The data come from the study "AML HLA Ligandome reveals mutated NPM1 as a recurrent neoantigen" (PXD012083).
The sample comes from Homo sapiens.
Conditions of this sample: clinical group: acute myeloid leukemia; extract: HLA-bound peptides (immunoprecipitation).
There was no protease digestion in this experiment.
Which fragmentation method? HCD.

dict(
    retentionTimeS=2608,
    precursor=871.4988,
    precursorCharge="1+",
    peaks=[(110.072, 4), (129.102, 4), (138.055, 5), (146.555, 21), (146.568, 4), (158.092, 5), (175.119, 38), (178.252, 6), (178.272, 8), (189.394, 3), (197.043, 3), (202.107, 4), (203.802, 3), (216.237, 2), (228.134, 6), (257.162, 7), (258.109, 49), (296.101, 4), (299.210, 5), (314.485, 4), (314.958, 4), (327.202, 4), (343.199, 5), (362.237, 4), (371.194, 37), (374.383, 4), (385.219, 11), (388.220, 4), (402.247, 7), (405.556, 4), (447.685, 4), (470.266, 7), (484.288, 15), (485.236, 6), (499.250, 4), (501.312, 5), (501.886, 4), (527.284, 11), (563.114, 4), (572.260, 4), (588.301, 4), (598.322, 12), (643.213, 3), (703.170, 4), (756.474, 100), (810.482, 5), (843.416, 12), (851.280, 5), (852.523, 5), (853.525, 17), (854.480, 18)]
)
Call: DAAIVGAVR, probability 0.99
Modifications: none; Error: -0.9 ppm; Share of listed intensity explained: 63%; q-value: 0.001; From protein: Solute carrier family 2, facilitated glucose transporter member 6 (SLC2A6, Q9UGQ3); Protein's organism: Homo sapiens; Precursor neutral mass: 870.492 Da; Residues the ladder does not order: none
Ions assigned: y1 = 175.119 | VGA internal = 228.134 | b3 = 258.109 | VGAV internal = 327.202 | a4 = 343.199 | b4 = 371.194 | y4-NH3 = 385.219 | y4 = 402.247 | b5 = 470.266 | y5-NH3 = 484.288 | y5 = 501.312 | b6 = 527.284 | b7 = 598.322 | y8 = 756.474 | parent-NH3 = 854.480